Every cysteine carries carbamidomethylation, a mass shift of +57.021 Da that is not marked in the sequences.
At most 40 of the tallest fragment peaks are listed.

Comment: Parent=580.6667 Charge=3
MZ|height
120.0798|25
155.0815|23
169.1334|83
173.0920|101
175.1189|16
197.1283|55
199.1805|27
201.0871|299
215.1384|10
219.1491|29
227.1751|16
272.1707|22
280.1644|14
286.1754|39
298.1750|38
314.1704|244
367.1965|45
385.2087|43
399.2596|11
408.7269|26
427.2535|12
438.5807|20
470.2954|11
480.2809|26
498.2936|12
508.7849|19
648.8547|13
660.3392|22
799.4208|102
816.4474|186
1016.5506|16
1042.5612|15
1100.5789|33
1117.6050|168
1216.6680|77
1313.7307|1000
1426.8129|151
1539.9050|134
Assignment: AEILPVTSIPQYRPR, 99%
Modifications: none
Error: +3.0 ppm
Explained intensity: 93%
Cleavages seen: 9 of 14
Source protein: Ribosomal RNA-processing protein 43 (SMACR_02888, A0A8S8ZH46)
Measured neutral mass: 1738.978 Da
Order taken from the database: A1-E2, S8-I9, P10-R13
Annotated peaks: 1313.7307 = y11 | 201.0871 = b2 | 314.1704 = b3 | 816.4474 = y6 | 1117.6050 = y9 | 1426.8129 = y12 | 1539.9050 = y13 | 799.4208 = y6-NH3 | 173.0920 = a2 | 169.1334 = internal-PV-CO | 1216.6680 = y10 | 197.1283 = internal-PV | 385.2087 = internal-PVTS | 286.1754 = a3 | 298.1750 = internal-PVT | 1100.5789 = y9-NH3 | 199.1805 = internal-IL-CO | 408.7269 = y6++ | 272.1707 = y2 | 508.7849 = y8++ | 227.1751 = internal-IL | 1016.5506 = y8 | 175.1189 = y1 | 280.1644 = internal-PVT-H2O | 648.8547 = y11-NH3++ | 498.2936 = internal-PVTSI | 427.2535 = b4 | 399.2596 = a4

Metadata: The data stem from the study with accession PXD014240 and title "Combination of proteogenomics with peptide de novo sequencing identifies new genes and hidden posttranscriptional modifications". Material from Sordaria macrospora was analysed. Sample details: strain: R19027 (wild type); genotype: wild type; genome: PRJNA391581; material: mycelium; time: 7 days; medium: BMM liquid medium; method: trypsin digestion, pH 8. Protease for the digest: trypsin.